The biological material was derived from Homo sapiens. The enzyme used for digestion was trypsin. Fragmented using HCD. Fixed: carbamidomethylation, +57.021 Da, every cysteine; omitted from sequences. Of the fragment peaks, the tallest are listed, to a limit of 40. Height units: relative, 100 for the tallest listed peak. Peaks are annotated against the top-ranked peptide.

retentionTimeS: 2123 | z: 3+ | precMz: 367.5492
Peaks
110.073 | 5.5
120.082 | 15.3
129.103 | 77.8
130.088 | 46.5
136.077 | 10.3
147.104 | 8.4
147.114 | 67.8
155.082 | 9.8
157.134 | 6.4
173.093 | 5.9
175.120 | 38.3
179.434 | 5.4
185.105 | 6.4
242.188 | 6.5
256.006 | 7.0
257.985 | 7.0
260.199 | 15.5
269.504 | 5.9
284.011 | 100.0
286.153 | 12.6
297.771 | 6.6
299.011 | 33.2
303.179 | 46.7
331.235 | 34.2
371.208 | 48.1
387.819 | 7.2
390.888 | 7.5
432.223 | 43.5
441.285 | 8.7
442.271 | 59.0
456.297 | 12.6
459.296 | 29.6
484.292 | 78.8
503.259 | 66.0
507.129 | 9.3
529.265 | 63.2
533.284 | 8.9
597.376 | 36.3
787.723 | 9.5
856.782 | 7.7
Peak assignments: 147.114 (y_1 +K), 260.199 (y_2 +I), 331.235 (y_3 +A), 459.296 (y_4 +Q), 242.188 (b_2 +LK), 529.265 (b_5 +GDD), 129.103 (y_1-18), 130.088 (y_1-17), 441.285 (y_4-18), 442.271 (y_4-17)
Assignment: LKGDDLQAIK
Probability correct: 0.90
Elemental formula: C48H85N13O16 | Calculated monoisotopic mass: 1099.6237 Da | Mass error: +1.9 ppm | Matched intensity: 38% | Bonds covered: 6 of 9 | Order not shown by the fragments: L1-K2, G3-D5